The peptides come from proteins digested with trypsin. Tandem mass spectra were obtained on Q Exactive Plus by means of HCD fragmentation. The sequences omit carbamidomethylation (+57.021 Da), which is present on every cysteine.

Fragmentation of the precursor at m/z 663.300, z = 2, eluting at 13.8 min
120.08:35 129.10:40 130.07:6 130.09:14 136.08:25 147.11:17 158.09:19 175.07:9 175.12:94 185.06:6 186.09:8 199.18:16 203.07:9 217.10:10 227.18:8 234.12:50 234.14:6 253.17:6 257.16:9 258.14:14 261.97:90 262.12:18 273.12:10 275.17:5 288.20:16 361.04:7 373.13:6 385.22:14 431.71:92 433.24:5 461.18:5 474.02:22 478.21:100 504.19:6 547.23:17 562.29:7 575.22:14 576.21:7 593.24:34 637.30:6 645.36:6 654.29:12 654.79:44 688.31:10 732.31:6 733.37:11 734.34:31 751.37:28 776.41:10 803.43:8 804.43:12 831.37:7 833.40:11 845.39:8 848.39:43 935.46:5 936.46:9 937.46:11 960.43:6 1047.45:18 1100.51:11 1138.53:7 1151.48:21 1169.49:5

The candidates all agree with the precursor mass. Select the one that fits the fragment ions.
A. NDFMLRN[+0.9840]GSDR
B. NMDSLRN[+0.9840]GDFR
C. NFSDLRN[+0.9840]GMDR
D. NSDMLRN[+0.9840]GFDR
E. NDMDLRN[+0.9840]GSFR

C, i.e. NFSDLRN[+0.9840]GMDR. Ion matches (b and y): 2 for A, 2 for B, 8 for C, 2 for D and 2 for E.

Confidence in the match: very strong
Ions assigned:
478.21  y4
175.12  y1
431.71  y7(2+)
234.12  a2
654.79  parent-NH3(2+)
848.39  b7
120.08  imm. F
593.24  y5
1151.48  b10
158.09  y1-NH3
1047.45  y9-NH3
262.12  b2
385.22  int(DLR)
575.22  y5-H2O
654.29  parent-H2O(2+)
733.37  b6
273.12  y2-NH3
175.07  int(SD-CO)
203.07  int(SD)
845.39  y7-NH3
576.21  y5-NH3
831.37  b7-NH3
960.43  y8-NH3
185.06  int(SD-H2O)
732.31  y6-NH3